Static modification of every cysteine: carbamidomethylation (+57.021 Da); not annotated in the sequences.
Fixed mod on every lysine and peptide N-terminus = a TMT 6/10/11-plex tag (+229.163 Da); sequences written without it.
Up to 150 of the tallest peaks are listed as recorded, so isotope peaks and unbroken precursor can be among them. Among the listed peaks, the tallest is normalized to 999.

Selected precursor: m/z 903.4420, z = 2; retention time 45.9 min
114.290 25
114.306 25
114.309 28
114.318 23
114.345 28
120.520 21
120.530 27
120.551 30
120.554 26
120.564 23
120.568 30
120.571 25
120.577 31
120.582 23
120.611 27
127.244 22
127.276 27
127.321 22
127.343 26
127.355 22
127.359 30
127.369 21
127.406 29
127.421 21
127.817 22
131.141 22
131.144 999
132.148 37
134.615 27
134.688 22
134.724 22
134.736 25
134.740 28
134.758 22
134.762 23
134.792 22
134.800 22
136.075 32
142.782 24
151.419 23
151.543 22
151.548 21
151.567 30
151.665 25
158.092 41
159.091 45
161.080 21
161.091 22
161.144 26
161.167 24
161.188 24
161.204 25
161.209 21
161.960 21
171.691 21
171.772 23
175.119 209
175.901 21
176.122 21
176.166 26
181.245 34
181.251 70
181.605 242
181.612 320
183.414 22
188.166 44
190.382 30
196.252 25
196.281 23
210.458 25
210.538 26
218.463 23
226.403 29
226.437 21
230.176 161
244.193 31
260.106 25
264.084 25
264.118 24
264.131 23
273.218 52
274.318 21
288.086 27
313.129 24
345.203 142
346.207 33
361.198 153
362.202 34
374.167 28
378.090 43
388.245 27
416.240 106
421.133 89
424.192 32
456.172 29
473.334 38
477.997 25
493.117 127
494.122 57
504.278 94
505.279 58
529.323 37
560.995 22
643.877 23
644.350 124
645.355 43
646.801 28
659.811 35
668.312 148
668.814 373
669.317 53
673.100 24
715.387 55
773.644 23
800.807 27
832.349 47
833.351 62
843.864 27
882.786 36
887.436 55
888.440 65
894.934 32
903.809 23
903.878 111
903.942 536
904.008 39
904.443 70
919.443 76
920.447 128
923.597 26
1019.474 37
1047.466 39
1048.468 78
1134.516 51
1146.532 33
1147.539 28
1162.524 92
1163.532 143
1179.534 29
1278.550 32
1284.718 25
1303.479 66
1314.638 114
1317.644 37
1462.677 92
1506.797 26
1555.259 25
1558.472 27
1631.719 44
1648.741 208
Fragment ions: 131.14 [reporter ion], 131.14 [reporter ion], 132.15 [reporter ion M+1], 158.09 [y1-NH3], 159.09 [W immonium], 175.12 [y1], 176.12 [y1 M+1], 345.20 [b1], 346.21 [b1 M+1], 361.20 [y2], 362.20 [y2 M+1], 388.25 [a2], 416.24 [b2], 529.32 [b3], 644.35 [b4], 645.36 [b4 M+1], 715.39 [b5], 887.44 [b7], 894.93 [parent-NH3++], 919.44 [y7], 1019.47 [a8], 1047.47 [b8], 1146.53 [b9], 1147.54 [b9 M+1], 1162.52 [y10]
Best match: DALDAGDCVVAEWR
Posterior probability: 99%
Elemental formula: C74[13C]4H121N20[15N]O26S
Theoretical neutral mass: 1804.8617 Da
Intensity explained: 29%
Bonds covered: 10 of 13
Protein match: 2-oxoglutarate dehydrogenase E1 component (sucA, P0AFG5)
Organism: Escherichia coli

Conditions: The analysed material came from Escherichia coli. Protein cleavage by trypsin. Acquisition details: instrument Orbitrap Fusion, fragmentation HCD.